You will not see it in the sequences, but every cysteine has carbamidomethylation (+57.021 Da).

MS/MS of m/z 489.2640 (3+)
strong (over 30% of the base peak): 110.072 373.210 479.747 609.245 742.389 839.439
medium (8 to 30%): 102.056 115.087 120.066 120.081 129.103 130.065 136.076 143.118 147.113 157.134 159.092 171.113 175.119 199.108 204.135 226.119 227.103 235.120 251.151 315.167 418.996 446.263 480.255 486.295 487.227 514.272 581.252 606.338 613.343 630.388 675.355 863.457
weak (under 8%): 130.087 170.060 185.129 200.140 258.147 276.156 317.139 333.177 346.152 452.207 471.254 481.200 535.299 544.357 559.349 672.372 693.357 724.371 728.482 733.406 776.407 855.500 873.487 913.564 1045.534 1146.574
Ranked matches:
1. AVIHNASTWLPEK 0.99
Mods: none | Molecular formula: C67H104N18O19 | Calculated mass: 1464.7725 Da | Bonds covered: 9 of 12 | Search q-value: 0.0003 | Order not shown by the fragments: A1-V2, I3-H4, S7-T8
Labelled peaks: [(102.056, "imm(E)"), (110.072, "imm(H)"), (129.103, "y1-18"), (130.087, "y1-17"), (143.118, "a2"), (147.113, "y1"), (159.092, "imm(W)"), (171.113, "b2"), (258.147, "y2-18"), (276.156, "y2"), (373.210, "y3"), (486.295, "y4"), (535.299, "b5"), (606.338, "b6"), (672.372, "y5"), (675.355, "b7-18"), (776.407, "b8-18"), (1045.534, "y9")]

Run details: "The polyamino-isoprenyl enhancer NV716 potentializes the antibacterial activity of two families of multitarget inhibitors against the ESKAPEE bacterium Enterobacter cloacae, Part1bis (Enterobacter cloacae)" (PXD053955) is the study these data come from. Species: Enterobacter cloacae. Recorded for this sample: strain: ATCC 23355; material: cell lysate; extract: streptavidin enrichment of click-labelled proteins. The enzyme used for digestion was trypsin. Source instrument: Q Exactive Plus. Where isotope peaks gave a fragment's charge, it was converted to its singly charged m/z.